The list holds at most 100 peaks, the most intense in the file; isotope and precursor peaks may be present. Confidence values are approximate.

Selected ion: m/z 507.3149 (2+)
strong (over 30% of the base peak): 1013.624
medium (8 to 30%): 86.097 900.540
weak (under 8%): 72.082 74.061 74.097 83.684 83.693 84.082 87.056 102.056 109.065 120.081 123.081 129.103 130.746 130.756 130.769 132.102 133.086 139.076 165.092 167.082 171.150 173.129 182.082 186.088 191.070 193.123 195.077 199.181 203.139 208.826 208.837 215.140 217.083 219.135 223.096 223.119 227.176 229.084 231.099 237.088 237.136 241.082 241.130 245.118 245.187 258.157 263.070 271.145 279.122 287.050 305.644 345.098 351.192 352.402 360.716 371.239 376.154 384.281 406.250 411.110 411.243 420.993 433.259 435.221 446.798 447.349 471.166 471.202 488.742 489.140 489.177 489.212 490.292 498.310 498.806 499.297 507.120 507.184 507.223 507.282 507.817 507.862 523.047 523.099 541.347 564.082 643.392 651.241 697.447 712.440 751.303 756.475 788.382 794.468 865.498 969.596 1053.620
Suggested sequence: TRIGLRNAL, almost certain, 99%
PTMs: none | Formula: C43H80N16O12 | Bond coverage: 6 of 8 | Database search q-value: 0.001 | Protein: Bridge-like lipid transfer protein family member 1 (BLTP1, Q2LD37) | Location: 3241-3249 | Organism: Homo sapiens | Precursor neutral mass: 1012.615 Da
Fragment annotation: 1013.624 [precursor], 86.097 [Imm-L/I], 756.475 [y7], 132.102 [y1], 241.130 [b2-NH3], 643.392 [y6], 794.468 [b7-NH3], 697.447 [b6], 74.061 [a1], 258.157 [b2], 406.250 [b7++], 87.056 [Imm-N], 541.347 [b5], 865.498 [b8-NH3], 498.806 [precursor-NH3++], 203.139 [y2], 433.259 [b8-NH3++], 498.310 [precursor-H2O++], 371.239 [b3]

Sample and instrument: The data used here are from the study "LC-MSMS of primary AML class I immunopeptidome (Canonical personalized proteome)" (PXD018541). The sample derives from Homo sapiens. Sample details: material: leukemic blasts; clinical group: acute myeloid leukemia; extract: MHC class I peptides. The peptides were measured without protease digestion. For these measurements the instrument was Q Exactive HF.